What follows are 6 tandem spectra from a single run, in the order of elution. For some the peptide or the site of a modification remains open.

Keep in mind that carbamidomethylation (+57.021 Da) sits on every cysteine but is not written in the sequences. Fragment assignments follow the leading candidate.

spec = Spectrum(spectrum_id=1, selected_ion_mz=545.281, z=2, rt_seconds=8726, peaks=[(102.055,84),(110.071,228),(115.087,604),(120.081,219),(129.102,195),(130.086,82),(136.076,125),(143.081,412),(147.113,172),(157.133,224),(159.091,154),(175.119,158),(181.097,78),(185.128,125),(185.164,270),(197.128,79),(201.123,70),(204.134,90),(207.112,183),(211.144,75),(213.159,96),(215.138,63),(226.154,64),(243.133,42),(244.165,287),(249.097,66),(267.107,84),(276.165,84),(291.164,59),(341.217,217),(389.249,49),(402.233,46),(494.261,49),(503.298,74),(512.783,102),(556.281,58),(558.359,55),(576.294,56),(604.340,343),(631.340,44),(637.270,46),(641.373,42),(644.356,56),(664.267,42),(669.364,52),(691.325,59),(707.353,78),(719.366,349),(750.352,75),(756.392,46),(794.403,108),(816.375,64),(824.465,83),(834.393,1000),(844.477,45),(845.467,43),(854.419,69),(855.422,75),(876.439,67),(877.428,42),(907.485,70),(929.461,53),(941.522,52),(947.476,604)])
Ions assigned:
a1	115.087
b1	143.081
y1	175.119
internal-IT-H2O	197.128
internal-IT	215.138
y2	276.165
y3	389.249
y5	604.340
y6	719.366
y7-H2O	816.375
y7	834.393
y8-H2O	929.461
y8	947.476
Sequence: (carb)-VIDDTNITR (confidence 99%)
Formula: C44H76N14O18 | Theoretical neutral mass: 1088.5462 Da | Taxon: Homo sapiens | Observed mass: 1088.547 Da

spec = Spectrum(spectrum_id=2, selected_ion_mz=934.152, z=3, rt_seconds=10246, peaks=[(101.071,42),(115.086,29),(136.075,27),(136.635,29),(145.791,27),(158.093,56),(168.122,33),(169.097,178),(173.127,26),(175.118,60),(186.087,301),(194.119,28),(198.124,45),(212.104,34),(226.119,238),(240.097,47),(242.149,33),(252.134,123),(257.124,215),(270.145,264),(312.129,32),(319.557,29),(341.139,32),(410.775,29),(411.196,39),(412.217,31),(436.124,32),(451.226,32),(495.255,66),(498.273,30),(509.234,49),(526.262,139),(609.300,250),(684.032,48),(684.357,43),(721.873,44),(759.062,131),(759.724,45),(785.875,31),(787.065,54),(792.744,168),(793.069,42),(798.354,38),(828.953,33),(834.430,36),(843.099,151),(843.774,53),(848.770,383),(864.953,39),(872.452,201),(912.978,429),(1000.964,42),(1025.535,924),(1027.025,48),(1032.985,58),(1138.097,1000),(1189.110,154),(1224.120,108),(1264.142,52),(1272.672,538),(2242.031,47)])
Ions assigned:
imm. Q	101.071
imm. Y	136.075
a2	158.093
internal-AP	169.097
y1	175.118
b2	186.087
internal-PQ-CO	198.124
internal-PQ	226.119
b3-NH3	240.097
internal-PAT-H2O	252.134
b3	257.124
internal-PAT	270.145
y7^2	411.196
internal-PATPQ	495.255
b6-NH3	509.234
b6	526.262
y5	609.300
y13^2	721.873
y15^2	828.953
y25^3	872.452
y17^2	912.978
y19^2	1025.535
y21^2	1138.097
y23^2	1224.120
y24-NH3^2	1264.142
y24^2	1272.672
Sequence: NAAPATPQPQPATIPASLPRPDSPYSR (confidence 90%)
Formula: C123H194N36O39 | Theoretical neutral mass: 2799.4304 Da | Taxon: Homo sapiens | Observed mass: 2799.434 Da

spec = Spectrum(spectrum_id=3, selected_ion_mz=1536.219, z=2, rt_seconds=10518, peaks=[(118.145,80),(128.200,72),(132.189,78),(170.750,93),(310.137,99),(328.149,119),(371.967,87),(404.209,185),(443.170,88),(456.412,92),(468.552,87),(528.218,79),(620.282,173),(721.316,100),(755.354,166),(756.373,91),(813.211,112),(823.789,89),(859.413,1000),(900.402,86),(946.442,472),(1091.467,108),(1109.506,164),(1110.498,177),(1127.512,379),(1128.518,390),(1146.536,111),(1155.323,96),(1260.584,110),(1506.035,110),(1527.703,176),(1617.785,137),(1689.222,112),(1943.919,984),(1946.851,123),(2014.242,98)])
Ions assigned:
internal-PTE-H2O	310.137
internal-PTE	328.149
y4	404.209
y6	620.282
y9	859.413
b9	900.402
y10	946.442
b11-H2O	1109.506
b11-NH3	1110.498
b11	1127.512
b11 13C	1128.518
y12	1146.536
y13	1260.584
y19	1943.919
Sequence: VEGSPTEEANLPTELQDNSLSPAASEAGEK picked at isotope +1 (confidence 60%); or anything else (confidence 40%)
Observed mass: 3070.423 Da (M+1 peak)

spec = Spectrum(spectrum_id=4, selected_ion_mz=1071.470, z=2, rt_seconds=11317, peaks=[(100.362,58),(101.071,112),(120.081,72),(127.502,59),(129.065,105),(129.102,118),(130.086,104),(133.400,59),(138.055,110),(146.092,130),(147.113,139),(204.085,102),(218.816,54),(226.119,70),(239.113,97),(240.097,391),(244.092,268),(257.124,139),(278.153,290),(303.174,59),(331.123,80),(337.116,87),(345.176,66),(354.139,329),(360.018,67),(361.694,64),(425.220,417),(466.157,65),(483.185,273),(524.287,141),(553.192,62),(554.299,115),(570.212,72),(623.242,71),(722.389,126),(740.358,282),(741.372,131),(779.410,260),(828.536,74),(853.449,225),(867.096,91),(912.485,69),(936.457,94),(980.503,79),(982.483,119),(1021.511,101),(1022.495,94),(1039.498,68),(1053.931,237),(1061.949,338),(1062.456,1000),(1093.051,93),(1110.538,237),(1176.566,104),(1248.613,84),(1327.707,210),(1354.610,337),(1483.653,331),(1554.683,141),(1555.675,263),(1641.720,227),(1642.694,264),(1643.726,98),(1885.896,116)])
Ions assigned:
a1	101.071
imm. F	120.081
y1-H2O	129.102
y1-NH3	130.086
y1	147.113
b2-H2O	239.113
b2-NH3	240.097
internal-NE	244.092
b2	257.124
y2	278.153
internal-NES	331.123
b3-NH3	354.139
y3	425.220
b4-NH3	483.185
y4	524.287
b5-NH3	570.212
y6	740.358
y7	853.449
y8	982.483
p-H2O^2	1061.949
p-NH3^2	1062.456
y9	1110.538
y11	1354.610
y12	1483.653
y13	1554.683
y13 13C	1555.675
y14	1641.720
Sequence: QQNESAEDEQELSEVFMK picked at isotope +1 (confidence 90%)
Formula: C88H137N23O37S | Theoretical neutral mass: 2139.9266 Da | Taxon: Homo sapiens | Observed mass: 2140.925 Da (M+1 peak)

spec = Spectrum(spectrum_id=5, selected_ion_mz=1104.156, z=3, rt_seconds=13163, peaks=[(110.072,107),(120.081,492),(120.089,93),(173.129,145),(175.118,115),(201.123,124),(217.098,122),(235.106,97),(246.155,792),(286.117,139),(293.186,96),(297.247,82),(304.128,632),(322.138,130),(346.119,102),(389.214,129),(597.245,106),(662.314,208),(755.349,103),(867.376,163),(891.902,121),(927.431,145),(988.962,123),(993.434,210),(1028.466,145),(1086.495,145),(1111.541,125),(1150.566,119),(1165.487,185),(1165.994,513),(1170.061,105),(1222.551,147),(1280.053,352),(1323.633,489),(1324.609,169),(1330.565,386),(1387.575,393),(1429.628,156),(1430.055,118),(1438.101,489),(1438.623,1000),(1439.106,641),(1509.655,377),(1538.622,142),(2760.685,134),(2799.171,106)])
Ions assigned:
imm. H	110.072
imm. F	120.081
internal-SI-CO	173.129
y1	175.118
internal-SI	201.123
b2-H2O	217.098
b2	235.106
y2	246.155
b3-H2O	304.128
b3	322.138
y12^2	662.314
y14^2	755.349
b8	867.376
y16^2	891.902
y17^2	927.431
y19^2	1028.466
y10	1111.541
y21^2	1165.994
y22^2	1222.551
y23^2	1280.053
y12	1323.633
y24^2	1330.565
y26-H2O^2	1429.628
y26^2	1438.623
Sequence: FSSITDTDICN(deam)AMACLGEPDHNEALSVDAR (confidence 70%); or FSSITDTDICNAMACLGEPDHNEALSVDAR picked at isotope +1 (confidence 20%)
Taxon: Homo sapiens | Observed mass: 3309.446 Da

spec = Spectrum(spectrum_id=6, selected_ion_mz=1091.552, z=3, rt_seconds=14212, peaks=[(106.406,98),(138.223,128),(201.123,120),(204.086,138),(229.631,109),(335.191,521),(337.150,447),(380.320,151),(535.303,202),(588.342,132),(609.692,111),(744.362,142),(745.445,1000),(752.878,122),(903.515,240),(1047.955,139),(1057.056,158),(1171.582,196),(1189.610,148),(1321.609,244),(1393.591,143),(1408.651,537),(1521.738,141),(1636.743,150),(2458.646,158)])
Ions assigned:
internal-LS	201.123
y3	335.191
b3-H2O	337.150
y5	535.303
y7	745.445
b14-H2O^2	752.878
y9	903.515
b11-H2O	1189.610
y12	1321.609
y13	1408.651
y14	1521.738
y15	1636.743
Sequence: EPQAKPQLDLSIDSLDLSCEEGTPLSITSK picked at isotope +1 (confidence 90%)
Formula: C139H231N35O53S | Theoretical neutral mass: 3270.6177 Da | Taxon: Homo sapiens | Observed mass: 3271.634 Da (M+1 peak)

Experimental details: Source organism: Homo sapiens. Sample details: fraction: 07. The proteins were cleaved with trypsin. Frag. method: HCD.